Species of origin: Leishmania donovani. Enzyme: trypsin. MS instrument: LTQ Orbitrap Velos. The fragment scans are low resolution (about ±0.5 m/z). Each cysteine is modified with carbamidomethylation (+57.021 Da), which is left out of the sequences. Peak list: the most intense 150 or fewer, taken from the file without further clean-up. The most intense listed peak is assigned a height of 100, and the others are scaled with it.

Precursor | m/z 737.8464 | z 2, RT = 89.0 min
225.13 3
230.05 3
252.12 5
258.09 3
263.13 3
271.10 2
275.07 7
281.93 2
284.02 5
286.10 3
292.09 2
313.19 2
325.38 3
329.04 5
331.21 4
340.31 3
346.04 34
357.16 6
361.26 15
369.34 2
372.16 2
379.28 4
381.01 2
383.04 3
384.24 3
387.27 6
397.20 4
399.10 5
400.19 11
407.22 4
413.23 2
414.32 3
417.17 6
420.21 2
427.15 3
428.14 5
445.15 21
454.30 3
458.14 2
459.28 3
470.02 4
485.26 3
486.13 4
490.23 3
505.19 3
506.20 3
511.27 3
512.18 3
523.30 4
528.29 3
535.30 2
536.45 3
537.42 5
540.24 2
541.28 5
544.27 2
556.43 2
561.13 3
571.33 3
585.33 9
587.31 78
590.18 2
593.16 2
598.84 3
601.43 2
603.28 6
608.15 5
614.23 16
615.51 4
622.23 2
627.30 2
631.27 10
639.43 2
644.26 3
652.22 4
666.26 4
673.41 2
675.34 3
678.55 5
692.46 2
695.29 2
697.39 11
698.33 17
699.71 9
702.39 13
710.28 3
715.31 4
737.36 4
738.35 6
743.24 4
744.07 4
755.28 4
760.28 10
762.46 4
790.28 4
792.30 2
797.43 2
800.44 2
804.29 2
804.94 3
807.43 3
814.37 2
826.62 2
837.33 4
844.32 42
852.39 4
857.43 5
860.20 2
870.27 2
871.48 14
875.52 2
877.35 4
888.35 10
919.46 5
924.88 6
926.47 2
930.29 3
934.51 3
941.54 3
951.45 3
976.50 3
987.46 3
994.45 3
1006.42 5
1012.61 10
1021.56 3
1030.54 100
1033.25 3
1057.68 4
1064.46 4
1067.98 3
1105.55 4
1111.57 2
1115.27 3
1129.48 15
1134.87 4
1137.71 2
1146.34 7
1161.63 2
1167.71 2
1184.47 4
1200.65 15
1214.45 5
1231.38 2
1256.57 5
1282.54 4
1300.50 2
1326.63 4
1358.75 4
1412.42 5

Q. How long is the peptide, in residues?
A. Its length is 12 residues.

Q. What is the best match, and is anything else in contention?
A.
1. CNAVWEQPESVR, 0.99

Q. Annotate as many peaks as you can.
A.
* 1030.54 = y8
* 587.31 = y5
* 844.32 = y7
* 346.04 = b3
* 445.15 = b4
* 698.33 = y6-NH3
* 614.23 = b5-NH3
* 1200.65 = y10
* 1129.48 = y9
* 361.26 = y3
* 697.39 = y6-H2O
* 760.28 = b6
* 631.27 = b5
* 888.35 = b7
* 275.07 = b2
* 603.28 = a5
* 417.17 = a4
* 329.04 = b3-NH3
* 428.14 = b4-NH3
* 1184.47 = b10-NH3
* 743.24 = b6-NH3
* 715.31 = y6
* 1282.54 = b11-H2O
* 258.09 = b2-NH3
* 427.15 = b4-H2O
* 490.23 = y4
* 1300.50 = b11
* 1111.57 = y9-H2O

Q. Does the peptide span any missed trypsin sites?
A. None were missed.

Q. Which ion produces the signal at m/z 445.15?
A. The ion b4 gives the peak at m/z 445.15; it corresponds to the first 4 residues (CNAV), charge 1+.

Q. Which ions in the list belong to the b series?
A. b2, b3, b4, b5, b6, b7 and b11.

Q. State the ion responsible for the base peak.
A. The peak at m/z 1030.54 is y8: the last 8 residues (WEQPESVR), charge 1+.